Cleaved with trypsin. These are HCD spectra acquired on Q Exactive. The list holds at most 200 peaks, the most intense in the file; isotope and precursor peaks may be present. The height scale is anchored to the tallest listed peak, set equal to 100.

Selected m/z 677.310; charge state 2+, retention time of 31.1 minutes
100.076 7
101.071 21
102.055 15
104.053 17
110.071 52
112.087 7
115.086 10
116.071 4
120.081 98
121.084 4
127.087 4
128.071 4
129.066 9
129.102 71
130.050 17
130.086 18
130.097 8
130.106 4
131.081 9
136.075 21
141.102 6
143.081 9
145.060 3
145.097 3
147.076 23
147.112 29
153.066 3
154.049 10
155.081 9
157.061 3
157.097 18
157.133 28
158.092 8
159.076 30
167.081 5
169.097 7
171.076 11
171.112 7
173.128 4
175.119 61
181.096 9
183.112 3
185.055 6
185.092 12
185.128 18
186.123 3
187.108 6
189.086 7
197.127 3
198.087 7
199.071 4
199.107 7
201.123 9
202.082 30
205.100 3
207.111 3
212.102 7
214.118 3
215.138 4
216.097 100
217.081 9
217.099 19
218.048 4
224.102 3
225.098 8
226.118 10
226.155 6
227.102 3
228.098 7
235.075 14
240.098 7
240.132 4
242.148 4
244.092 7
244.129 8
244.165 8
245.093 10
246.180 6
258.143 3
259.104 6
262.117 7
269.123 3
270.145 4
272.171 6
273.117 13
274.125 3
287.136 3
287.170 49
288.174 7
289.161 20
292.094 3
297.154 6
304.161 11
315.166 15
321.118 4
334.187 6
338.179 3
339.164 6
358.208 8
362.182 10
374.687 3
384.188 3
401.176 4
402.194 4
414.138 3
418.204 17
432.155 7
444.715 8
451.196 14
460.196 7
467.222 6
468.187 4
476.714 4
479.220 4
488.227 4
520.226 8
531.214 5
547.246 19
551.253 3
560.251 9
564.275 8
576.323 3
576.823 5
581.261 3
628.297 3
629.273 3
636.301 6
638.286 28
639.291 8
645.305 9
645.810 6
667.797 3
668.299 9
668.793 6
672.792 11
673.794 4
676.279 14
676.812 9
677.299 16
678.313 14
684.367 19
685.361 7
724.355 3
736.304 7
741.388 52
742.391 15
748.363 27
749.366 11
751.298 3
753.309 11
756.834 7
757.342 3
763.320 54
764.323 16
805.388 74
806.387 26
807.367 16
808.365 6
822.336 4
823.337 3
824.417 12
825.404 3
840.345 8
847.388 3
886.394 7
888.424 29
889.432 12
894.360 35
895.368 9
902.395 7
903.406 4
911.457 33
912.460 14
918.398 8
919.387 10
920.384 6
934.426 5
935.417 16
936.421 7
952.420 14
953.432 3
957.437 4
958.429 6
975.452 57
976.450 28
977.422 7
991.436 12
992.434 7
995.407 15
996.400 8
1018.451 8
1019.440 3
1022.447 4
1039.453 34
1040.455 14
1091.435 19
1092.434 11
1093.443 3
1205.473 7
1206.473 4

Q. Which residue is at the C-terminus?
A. R (arginine).

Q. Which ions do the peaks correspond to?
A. E immonium (102.055) | M immonium (104.053) | R-NH3 immonium (112.087) | a2 (131.081) | y1-NH3 (158.092) | b2 (159.076) | y1 (175.119) | b3-H2O (198.087) | int GGV (214.118) | b3 (216.097) | b3 isotope (217.099) | int GVS-H2O (226.118) | int GVS (244.129) | y2-NH3 (287.136) | a4 (287.170) | a4 isotope (288.174) | int SM[Oxidation]G (292.094) | b4-H2O (297.154) | y2 (304.161) | b4 (315.166) | y6++ (374.687) | b5-H2O (384.188) | b5 (402.194) | y8-CH4SO++ (444.715) | y3 (451.196) | y8++ (476.714) | y9-CH4SO++ (488.227) | y9++ (520.226) | y4 (564.275) | prec-H2O++ (668.299) | y6-CH4SO (684.367) | y7-CH4SO (741.388) | y7-CH4SO isotope (742.391) | y6 (748.363) | y6 isotope (749.366) | y7 (805.388) | y7 isotope (806.387) | y8-CH4SO (888.424) | y8-CH4SO isotope (889.432) | y8 (952.420) | y9-CH4SO (975.452) | y9-CH4SO isotope (976.450) | y9 (1039.453) | y9 isotope (1040.455)

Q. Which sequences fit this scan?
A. TGGVSM[Oxidation]GPSLM[Oxidation]ER (99%)

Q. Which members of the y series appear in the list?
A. y1, y2, y3, y4, y6, y7, y8 and y9.

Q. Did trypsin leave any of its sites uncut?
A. None were missed.

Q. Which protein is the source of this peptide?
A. FI21110p1 (Dmel\CG15747, Q9VYE3), residues 48 to 60.